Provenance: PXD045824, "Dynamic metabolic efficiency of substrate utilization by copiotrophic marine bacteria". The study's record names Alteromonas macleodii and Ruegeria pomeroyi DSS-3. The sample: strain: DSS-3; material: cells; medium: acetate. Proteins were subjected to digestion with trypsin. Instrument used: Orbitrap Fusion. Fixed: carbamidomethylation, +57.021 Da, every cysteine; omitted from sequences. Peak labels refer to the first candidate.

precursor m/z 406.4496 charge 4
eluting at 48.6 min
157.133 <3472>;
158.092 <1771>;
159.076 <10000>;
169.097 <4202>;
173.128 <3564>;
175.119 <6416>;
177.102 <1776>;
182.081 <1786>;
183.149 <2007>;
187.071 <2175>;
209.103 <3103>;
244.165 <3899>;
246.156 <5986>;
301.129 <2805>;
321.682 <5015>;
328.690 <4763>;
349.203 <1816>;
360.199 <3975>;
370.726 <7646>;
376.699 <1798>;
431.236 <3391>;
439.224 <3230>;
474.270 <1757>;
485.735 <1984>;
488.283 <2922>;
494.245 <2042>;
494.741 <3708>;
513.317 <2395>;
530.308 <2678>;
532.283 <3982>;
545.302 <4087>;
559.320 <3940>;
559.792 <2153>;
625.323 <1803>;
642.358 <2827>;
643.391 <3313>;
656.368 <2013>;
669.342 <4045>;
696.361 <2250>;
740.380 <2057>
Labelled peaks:
m/z 158.092: y1-NH3
m/z 159.076: a2
m/z 175.119: y1
m/z 187.071: b2
m/z 209.103: internal HA
m/z 246.156: y2
m/z 360.199: y4
m/z 431.236: y5
m/z 439.224: y9(2+)
m/z 494.245: y10-H2O(2+)
m/z 494.741: y10-NH3(2+)
m/z 532.283: y6
m/z 559.792: y11(2+)
m/z 669.342: y7
m/z 740.380: y8
Call: DANGFIQHAHTAGGAR - almost certain
Chemical formula: C68H103N25O22 | Calculated monoisotopic mass: 1621.7710 Da | Share of listed intensity explained: 43% | Bonds covered: 10 of 15 | Organism: Ruegeria pomeroyi | Precursor neutral mass: 1621.769 Da